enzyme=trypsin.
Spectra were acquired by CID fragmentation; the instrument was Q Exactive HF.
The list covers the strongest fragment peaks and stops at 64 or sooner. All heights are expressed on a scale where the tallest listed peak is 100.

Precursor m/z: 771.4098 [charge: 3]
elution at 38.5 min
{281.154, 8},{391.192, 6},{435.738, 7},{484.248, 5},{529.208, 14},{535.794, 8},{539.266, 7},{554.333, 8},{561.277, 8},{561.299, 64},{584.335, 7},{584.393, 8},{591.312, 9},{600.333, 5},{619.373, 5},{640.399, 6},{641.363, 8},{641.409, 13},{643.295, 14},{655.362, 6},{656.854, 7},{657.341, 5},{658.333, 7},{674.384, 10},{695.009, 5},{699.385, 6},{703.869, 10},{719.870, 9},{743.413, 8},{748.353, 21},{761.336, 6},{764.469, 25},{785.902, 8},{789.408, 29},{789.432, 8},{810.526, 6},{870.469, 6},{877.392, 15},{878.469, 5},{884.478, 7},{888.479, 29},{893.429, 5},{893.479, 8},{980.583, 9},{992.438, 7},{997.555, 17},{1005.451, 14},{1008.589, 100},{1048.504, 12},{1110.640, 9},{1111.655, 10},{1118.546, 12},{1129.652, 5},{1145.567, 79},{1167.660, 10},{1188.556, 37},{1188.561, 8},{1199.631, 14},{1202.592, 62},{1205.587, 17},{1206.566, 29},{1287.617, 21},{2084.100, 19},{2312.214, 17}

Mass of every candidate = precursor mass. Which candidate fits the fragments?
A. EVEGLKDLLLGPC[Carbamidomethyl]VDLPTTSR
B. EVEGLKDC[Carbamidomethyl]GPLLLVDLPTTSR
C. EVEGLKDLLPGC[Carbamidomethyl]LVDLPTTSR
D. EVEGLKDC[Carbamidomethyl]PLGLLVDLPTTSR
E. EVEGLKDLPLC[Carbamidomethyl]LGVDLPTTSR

EVEGLKDLLLGPC[Carbamidomethyl]VDLPTTSR, choice A.

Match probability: 99%
Explained peaks: 561.299 (y5), 281.154 (y5++), 674.384 (y6), 789.408 (y7), 888.479 (y8), 1048.504 (y9), 1145.567 (y10), 1202.592 (y11), 658.333 (y12++), 2084.100 (y19), 884.478 (b8), 997.555 (b9), 1110.640 (b10), 1167.660 (b11), 584.335 (b11++), 870.469 (y8-H2O), 435.738 (y8-H2O++), 703.869 (b13-H2O++), 2312.214 (precursor)